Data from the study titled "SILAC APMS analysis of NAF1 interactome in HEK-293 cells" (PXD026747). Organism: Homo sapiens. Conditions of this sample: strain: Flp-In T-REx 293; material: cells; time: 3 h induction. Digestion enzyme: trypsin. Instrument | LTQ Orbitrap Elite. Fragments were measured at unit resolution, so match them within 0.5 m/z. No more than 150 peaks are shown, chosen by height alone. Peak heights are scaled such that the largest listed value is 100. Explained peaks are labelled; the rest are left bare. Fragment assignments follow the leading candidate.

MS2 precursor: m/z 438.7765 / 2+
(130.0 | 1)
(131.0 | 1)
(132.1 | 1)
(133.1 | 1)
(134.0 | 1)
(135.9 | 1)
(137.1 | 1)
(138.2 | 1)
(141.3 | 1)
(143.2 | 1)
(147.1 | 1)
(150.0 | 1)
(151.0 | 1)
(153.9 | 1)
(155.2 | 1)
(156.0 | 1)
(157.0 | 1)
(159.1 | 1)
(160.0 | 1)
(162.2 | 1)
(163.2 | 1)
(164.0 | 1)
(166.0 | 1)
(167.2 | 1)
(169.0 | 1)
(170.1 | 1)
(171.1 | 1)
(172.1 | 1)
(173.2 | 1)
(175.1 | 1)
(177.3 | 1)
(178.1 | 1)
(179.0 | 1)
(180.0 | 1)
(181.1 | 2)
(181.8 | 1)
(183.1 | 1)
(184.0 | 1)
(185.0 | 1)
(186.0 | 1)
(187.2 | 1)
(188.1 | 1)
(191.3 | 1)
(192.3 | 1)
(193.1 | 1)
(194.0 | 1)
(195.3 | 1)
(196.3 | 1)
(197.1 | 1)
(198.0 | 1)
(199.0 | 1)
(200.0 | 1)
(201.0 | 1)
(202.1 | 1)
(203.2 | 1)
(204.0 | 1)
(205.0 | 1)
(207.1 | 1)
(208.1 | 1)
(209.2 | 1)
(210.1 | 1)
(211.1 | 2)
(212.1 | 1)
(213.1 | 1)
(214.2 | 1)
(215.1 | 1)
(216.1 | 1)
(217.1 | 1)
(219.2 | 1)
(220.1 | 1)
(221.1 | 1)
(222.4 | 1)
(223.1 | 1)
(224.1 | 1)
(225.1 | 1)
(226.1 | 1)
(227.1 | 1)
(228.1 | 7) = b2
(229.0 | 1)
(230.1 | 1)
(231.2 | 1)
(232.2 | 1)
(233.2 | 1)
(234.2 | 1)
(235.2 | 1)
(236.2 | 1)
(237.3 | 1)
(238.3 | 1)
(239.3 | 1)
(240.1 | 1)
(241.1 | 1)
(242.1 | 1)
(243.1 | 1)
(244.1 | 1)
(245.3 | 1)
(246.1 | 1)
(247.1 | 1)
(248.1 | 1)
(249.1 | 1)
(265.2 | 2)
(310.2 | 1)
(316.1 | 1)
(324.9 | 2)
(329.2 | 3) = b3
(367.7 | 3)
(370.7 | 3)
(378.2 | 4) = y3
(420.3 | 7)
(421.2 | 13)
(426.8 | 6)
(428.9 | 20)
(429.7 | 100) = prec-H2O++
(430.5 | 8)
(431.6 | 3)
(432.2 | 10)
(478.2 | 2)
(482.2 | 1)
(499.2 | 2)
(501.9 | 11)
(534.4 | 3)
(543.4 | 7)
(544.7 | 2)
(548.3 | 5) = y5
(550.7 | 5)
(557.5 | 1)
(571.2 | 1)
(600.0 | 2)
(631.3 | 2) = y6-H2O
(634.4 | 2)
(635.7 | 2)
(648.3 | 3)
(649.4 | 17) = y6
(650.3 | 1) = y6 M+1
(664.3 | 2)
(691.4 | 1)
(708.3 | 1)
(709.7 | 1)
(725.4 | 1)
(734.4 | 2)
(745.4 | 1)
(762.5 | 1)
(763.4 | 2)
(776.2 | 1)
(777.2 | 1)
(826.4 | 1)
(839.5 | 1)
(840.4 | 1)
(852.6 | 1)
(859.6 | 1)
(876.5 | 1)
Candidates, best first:
1. LNTGILNK(+4.03)	99%
Chemical formula: C38H65[2H]4N11O12
Calculated monoisotopic mass: 875.5378 Da
Matched intensity: 46%
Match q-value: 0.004
Precursor neutral mass: 875.538 Da